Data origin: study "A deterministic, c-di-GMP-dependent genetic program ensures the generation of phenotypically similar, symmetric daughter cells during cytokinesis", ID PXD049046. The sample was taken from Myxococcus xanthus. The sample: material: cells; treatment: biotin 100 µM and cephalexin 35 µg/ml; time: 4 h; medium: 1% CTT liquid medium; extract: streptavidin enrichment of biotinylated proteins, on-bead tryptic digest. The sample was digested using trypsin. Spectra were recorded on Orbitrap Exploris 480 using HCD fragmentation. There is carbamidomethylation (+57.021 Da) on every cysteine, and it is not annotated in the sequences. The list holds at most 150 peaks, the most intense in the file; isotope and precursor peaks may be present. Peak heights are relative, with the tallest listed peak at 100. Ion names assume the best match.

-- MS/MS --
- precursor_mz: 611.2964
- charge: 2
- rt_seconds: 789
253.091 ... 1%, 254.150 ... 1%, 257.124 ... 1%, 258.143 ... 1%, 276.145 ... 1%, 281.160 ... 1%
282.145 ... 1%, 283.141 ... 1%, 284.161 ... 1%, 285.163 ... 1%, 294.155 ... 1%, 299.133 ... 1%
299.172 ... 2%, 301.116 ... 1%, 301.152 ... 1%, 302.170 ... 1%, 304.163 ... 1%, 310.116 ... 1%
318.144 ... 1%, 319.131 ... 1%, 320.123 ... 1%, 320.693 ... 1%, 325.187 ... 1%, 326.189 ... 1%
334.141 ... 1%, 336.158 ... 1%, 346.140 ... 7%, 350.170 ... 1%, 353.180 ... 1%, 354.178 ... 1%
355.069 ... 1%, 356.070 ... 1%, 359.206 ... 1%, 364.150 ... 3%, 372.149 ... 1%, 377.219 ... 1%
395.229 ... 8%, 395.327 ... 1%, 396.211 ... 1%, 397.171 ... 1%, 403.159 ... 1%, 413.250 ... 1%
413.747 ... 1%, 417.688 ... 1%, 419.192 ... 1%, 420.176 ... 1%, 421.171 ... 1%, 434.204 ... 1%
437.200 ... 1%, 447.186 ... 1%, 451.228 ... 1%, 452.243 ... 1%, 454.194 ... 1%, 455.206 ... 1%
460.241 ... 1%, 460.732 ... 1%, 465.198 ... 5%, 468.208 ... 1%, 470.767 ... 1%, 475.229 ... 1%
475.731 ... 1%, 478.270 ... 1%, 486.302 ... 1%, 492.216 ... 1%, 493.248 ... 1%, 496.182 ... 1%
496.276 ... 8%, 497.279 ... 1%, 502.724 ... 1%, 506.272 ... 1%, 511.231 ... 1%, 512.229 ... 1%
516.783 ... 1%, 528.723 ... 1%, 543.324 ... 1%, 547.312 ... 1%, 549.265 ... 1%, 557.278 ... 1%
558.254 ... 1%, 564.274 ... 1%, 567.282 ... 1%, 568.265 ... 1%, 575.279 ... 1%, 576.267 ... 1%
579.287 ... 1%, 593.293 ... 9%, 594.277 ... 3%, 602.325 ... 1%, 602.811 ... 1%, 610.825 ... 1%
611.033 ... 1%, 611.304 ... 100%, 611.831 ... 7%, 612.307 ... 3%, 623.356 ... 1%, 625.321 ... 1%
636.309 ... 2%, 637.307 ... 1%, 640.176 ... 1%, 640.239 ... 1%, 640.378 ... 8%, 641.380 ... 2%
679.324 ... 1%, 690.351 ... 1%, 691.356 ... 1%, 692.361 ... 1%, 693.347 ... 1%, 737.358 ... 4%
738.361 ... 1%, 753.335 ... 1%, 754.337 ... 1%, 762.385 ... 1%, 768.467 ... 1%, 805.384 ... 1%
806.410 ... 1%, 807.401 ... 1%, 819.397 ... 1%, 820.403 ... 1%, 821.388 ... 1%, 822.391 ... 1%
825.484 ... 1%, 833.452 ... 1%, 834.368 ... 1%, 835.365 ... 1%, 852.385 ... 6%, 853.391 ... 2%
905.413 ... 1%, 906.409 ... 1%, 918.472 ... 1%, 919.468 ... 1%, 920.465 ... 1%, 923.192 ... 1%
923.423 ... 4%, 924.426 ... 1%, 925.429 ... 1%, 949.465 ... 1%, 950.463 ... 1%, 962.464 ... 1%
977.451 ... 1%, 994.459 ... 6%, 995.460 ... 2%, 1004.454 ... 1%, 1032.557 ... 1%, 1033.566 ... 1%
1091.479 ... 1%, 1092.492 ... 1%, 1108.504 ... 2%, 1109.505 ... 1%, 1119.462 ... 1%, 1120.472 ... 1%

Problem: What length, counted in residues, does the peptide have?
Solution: A total of 11 residues.

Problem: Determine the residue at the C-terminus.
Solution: Arginine, written R.

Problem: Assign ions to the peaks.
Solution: int. NAA at 257.124, b3-H2O at 281.160, b3-NH3 at 282.145, b3 at 299.172, y2 at 304.163, b4-NH3 at 353.180, int. NAAD at 372.149, y7-H2O^2 at 417.688, y3-NH3 at 434.204, y3 at 451.228, b5-NH3 at 468.208, y4 at 579.287, y5 at 636.309, y5 M+1 at 637.307, y6 at 737.358, y6 M+1 at 738.361, y7-H2O at 834.368, y7-NH3 at 835.365, y7 at 852.385, y7 M+1 at 853.391, y8-H2O at 905.413, y8-H2O M+1 at 906.409, y8 at 923.423, y8 M+1 at 924.426, y8 M+2 at 925.429, y9 at 994.459, y9 M+1 at 995.460, y10-NH3 at 1091.479, y10 at 1108.504, y10 M+1 at 1109.505

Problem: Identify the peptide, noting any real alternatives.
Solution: INAADTGQFER 99%

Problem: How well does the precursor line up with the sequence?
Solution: The computed m/z is 611.2966; the error is therefore -0.3 ppm.